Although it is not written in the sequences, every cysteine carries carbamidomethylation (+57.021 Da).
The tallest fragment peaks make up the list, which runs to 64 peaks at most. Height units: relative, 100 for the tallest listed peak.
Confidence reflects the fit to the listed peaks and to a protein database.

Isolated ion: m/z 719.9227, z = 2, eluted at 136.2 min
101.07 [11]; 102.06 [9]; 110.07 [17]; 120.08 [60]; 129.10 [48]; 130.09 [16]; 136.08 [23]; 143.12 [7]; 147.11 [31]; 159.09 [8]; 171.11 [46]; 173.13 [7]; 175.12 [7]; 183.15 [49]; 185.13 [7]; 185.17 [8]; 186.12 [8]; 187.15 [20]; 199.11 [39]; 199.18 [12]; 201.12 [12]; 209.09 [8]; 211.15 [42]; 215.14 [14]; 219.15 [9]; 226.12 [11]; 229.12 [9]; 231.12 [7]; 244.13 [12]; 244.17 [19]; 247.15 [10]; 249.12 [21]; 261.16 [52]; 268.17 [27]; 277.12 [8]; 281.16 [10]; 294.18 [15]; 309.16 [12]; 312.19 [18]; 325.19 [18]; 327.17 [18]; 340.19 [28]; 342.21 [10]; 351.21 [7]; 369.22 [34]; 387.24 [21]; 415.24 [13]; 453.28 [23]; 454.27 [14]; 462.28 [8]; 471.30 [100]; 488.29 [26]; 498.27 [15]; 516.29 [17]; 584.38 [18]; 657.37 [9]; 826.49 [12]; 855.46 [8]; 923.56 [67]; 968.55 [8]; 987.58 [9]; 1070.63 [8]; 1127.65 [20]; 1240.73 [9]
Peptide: TPLGFPLELPINK
Conf.: 0.99
Runners-up: none
PTMs: none
Chemical formula: C69H111N15O18
Theoretical neutral mass: 1437.8232 Da
Bonds covered: 8 of 12
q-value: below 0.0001
Species: Candida albicans
Order taken from the database: T1-P2, P6-E8, P10-I11
What each peak is: 102.06 -> E immonium; 120.08 -> F immonium; 129.10 -> y1-H2O; 130.09 -> y1-NH3; 147.11 -> y1; 171.11 -> a2; 183.15 -> internal PL-CO; 199.11 -> b2; 211.15 -> internal PL; 244.13 -> y2-NH3; 261.16 -> y2; 268.17 -> internal PLG; 294.18 -> b3-H2O; 312.19 -> b3; 325.19 -> internal PIN; 340.19 -> internal PLE; 351.21 -> b4-H2O; 369.22 -> b4; 415.24 -> internal PLGF; 453.28 -> y8-H2O++; 462.28 -> y8++; 471.30 -> y4; 488.29 -> a5; 498.27 -> b5-H2O; 516.29 -> b5; 584.38 -> y5; 855.46 -> b8; 923.56 -> y8; 968.55 -> b9; 1070.63 -> y9; 1127.65 -> y10; 1240.73 -> y11

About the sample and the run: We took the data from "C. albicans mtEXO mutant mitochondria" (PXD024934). The analysed material came from Candida albicans. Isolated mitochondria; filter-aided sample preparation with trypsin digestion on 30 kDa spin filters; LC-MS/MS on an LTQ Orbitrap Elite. Sample conditions: material: isolated mitochondria; extract: FASP trypsin digest. The enzyme used for digestion was trypsin. Spectra were recorded on LTQ Orbitrap Elite using HCD fragmentation.